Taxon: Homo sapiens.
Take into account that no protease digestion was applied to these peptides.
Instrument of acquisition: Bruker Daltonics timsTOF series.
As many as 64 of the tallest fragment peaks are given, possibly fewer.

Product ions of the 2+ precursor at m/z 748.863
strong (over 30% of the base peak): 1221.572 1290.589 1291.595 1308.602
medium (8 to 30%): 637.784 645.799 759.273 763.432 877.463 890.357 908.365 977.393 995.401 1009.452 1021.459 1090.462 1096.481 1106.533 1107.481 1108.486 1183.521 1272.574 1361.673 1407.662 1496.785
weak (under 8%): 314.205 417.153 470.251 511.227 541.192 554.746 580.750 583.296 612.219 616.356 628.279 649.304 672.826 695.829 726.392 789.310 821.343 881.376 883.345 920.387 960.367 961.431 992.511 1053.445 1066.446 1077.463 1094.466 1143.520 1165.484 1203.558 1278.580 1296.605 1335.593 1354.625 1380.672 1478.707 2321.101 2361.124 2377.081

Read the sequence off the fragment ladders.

With a charge of 2+, the precursor at m/z 748.863 amounts to 1495.711 Da as a neutral molecule.

y ions, from the C-terminus, starting at water plus a proton (19.018):
y? 881.376: +862.358 = a stretch that the mass alone does not identify
y? 1009.452: +128.076 = K
y? 1096.481: +87.029 = S
y? 1183.521: +87.040 = S
y? 1296.605: +113.084 = L/I
Whole peptide (MH+) minus the last y ion: 200.11 = possibly L/I + S, or T + V

b series, read from the N-terminus, beginning at a proton (1.007):
b? 314.205: +313.198 = a stretch that the mass alone does not identify
b? 616.356: +302.151 = a stretch that the mass alone does not identify
b? 763.432: +147.076 = F
b? 877.463: +114.031 = N
b? 1106.533: +229.070 = possibly D + N
b? 1221.572: +115.039 = D
b? 1308.602: +87.030 = S
b? 1407.662: +99.060 = V
Spacing between the final b ion and MH+ minus water: 71.05 = A

Partial sequence: [gap 200.11]LSSKFN[gap 229.070]DSVA. L = Leu or Ile.

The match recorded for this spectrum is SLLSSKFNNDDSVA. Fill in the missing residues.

- SL: calculated 200.116, observed 200.11
- ND: calculated 229.070, observed 229.070
The peptide's calculated mass is 1495.715 Da.

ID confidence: confident
Fragment assignments: b3 at 314.205, int(DDSV) at 417.153, b5-H2O at 470.251, b6 at 616.356, b12-H2O^2+ at 645.799, b13-NH3^2+ at 695.829, b7 at 763.432, b8 at 877.463, y8 at 881.376, y9 at 1009.452, y10 at 1096.481, b10 at 1106.533, y11-H2O at 1165.484, y11 at 1183.521, b11-H2O at 1203.558, b11 at 1221.572, y12-H2O at 1278.580, b12-H2O at 1290.589, b12-NH3 at 1291.595, y12 at 1296.605, b12 at 1308.602, b13 at 1407.662